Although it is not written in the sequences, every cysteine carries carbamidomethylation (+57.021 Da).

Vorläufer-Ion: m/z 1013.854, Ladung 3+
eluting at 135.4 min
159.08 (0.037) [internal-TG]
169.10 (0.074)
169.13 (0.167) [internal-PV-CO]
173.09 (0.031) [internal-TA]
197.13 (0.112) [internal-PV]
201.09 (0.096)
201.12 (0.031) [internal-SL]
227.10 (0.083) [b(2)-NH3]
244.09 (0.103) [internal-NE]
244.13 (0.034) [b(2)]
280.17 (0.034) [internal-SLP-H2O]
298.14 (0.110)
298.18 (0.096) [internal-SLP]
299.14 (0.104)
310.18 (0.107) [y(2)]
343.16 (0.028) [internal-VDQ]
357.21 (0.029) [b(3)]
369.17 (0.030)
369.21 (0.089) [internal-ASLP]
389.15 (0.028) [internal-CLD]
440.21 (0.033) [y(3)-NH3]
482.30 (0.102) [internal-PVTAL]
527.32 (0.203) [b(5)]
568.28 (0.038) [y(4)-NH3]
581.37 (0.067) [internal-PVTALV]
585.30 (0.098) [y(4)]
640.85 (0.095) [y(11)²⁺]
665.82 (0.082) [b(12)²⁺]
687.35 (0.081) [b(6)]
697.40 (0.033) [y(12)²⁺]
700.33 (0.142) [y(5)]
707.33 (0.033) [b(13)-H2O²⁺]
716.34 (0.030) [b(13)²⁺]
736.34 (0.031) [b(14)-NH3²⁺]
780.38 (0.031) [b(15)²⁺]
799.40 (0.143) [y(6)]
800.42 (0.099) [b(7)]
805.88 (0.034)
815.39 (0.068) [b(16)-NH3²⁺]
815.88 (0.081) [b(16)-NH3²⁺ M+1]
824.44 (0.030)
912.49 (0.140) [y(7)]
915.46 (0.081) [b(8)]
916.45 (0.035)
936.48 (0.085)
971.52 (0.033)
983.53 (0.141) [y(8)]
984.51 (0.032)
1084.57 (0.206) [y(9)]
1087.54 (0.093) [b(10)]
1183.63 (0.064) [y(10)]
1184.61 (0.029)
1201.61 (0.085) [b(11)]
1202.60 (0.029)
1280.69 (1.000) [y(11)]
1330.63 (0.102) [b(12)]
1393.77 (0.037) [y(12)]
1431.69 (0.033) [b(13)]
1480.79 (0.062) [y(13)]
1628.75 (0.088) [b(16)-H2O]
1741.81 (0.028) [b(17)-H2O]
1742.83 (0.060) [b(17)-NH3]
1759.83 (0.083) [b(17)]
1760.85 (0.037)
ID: KDLGICLDTANETGASLPVTALVDQFYK
Conf.: very likely
Modifications: only the fixed ones | Calculated monoisotopic mass: 3038.5271 Da | Bond coverage: 21 of 27 | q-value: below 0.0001 | From protein: 6-phosphogluconate dehydrogenase domain protein (SPO0792, Q5LVB0) | Residues: 240-267 | Organism: Ruegeria pomeroyi | Measured neutral mass: 3038.540 Da

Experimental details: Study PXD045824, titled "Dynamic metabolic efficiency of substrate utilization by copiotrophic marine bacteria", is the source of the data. Species in the dataset: Alteromonas macleodii and Ruegeria pomeroyi DSS-3. The enzyme used for digestion was trypsin. These spectra were measured on Orbitrap Fusion.